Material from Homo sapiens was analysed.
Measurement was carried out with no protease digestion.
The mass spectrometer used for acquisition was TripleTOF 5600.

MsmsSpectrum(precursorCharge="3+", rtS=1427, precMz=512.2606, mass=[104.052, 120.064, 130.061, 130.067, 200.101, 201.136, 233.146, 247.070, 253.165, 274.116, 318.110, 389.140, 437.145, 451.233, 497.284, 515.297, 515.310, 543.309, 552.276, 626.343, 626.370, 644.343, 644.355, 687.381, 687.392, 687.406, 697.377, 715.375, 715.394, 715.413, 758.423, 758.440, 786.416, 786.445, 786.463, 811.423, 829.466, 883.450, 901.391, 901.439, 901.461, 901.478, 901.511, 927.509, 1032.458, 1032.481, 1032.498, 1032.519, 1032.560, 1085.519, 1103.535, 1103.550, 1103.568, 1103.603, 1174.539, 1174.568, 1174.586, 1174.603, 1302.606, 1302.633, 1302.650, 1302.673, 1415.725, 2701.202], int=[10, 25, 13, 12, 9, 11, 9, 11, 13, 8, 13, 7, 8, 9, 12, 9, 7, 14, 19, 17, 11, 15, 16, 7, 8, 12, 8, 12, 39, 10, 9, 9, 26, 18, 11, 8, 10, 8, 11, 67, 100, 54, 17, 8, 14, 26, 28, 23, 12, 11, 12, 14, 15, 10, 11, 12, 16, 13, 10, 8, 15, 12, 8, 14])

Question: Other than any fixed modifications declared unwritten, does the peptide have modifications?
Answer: No, none to report.

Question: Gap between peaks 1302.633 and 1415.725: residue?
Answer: Peak-to-peak difference 113.092; matches leucine or isoleucine (L/I), residue mass 113.084.

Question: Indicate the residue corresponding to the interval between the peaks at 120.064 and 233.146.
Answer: The two peaks differ by 113.082; this matches leucine or isoleucine (L/I), residue mass 113.084.

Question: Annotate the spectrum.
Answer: 120.064 is y1 | 233.146 is y2 | 543.309 is b4 | 644.355 is b5 | 715.394 is b6 | 786.416 is b7 | 901.461 is b8 | 451.233 is b8 2+ | 1032.498 is b9 | 1103.535 is b10 | 552.276 is b10 2+ | 1174.568 is b11 | 1302.633 is b12 | 1415.725 is b13 | 253.165 is b2-NH3 | 626.343 is b5-H2O | 697.377 is b6-H2O | 883.450 is b8-H2O | 1085.519 is b10-H2O | 515.310 is a4 | 687.392 is a6 | 758.440 is a7 | 318.110 is int ADM | 104.052 is Imm-M

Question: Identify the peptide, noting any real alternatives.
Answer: LRSWTAADMAAQIT (prob. 0.99)

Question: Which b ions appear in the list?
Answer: b4, b5, b6, b7, b8, b9, b10, b11, b12 and b13.

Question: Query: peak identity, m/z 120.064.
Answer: The peak at m/z 120.064 is y1: the last residue (T), charge 1+.

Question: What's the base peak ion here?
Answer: Ion b8 is the peak at m/z 901.461: the first 8 residues (LRSWTAAD), charge 1+.